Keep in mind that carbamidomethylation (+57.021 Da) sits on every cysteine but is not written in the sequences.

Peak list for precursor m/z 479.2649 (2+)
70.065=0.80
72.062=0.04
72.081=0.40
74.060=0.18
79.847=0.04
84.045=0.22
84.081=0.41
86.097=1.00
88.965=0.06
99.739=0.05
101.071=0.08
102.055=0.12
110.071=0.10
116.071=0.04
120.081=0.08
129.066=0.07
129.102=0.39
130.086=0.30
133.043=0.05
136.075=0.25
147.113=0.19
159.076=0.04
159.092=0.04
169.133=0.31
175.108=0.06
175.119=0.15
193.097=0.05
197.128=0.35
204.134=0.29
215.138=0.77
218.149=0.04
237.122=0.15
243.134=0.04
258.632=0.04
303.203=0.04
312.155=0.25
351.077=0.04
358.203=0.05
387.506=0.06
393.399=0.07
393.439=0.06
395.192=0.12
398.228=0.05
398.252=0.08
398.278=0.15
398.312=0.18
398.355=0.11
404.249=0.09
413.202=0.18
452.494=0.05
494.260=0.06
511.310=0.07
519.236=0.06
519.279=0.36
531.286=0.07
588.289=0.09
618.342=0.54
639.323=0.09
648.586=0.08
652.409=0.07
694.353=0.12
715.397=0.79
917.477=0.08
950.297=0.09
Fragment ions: imm. P (70.065) | imm. V (72.081) | imm. T (74.060) | imm. E-H2O (84.045) | imm. K-NH3 (84.081) | imm. L/I (86.097) | a1 (102.055) | y1-H2O (129.102) | y1-NH3 (130.086) | y1 (147.113) | int(PV-CO) (169.133) | int(PV) (197.128) | y2 (204.134) | a2 (215.138) | b2 (243.134) | y3 (303.203) | int(PVD) (312.155) | y7++ (358.203) | y4 (404.249) | int(PVDT) (413.202) | y5 (519.279) | y6 (618.342) | y7 (715.397)
First choice: EIPVDTVGK
Probability: 99%
Other contenders: none found
PTMs: none
Formula: C42H72N10O15
Calculated mass: 956.5179 Da
Mass error: -2.7 ppm
Bond coverage: 7 of 8
Taxon: Schistosoma mansoni
Precursor neutral mass: 956.515 Da
Order not fixed by the main ion series: E1-I2

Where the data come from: Sample source (organism): Schistosoma mansoni. Sample details: material: esophageal fragment of adult worm; time: adult, 45 days after mouse infection. The protease here was trypsin. Instrument of acquisition: Q Exactive HF.